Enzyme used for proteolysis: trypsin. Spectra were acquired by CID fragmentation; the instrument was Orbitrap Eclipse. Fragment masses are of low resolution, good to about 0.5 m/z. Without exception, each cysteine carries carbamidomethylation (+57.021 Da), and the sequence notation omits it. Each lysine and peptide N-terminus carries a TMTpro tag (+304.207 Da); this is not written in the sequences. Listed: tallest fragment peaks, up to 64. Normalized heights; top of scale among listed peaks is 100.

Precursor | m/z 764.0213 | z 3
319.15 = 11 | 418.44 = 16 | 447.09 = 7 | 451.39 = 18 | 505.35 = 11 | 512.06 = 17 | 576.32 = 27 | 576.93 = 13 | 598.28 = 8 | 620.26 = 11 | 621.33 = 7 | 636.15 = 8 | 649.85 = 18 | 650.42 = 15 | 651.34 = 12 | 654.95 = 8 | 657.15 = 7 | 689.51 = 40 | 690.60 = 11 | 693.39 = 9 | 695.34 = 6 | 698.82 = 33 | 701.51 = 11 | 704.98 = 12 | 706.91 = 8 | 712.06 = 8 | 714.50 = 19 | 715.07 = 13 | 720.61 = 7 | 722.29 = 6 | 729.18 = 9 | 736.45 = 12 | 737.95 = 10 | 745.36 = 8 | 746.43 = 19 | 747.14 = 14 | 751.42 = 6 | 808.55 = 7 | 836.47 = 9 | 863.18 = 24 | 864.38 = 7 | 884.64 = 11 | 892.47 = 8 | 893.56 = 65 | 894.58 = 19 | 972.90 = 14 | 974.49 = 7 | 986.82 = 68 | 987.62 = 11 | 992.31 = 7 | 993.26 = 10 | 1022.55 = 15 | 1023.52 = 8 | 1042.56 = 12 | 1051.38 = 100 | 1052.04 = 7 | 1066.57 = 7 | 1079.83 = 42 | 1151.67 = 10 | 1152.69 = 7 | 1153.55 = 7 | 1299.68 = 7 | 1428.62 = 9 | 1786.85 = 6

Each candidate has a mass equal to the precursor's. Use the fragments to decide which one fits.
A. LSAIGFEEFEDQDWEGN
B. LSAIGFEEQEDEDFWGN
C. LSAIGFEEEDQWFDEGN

A, which is LSAIGFEEFEDQDWEGN.

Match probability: 99%
Peak assignments:
319.15: y3
418.44: b1
505.35: b2 or y4
512.06: b7 2+
576.32: b3 or b8 2+
620.26: y5
649.85: b9 2+
689.51: b4
690.60: b4 isotope
714.50: b10 2+
746.43: b5
863.18: y7
893.56: b6 or b13 2+
986.82: b14 2+
992.31: y8
1022.55: b7
1023.52: b7 isotope
1051.38: b15 2+
1079.83: b16 2+
1151.67: b8
1152.69: b8 isotope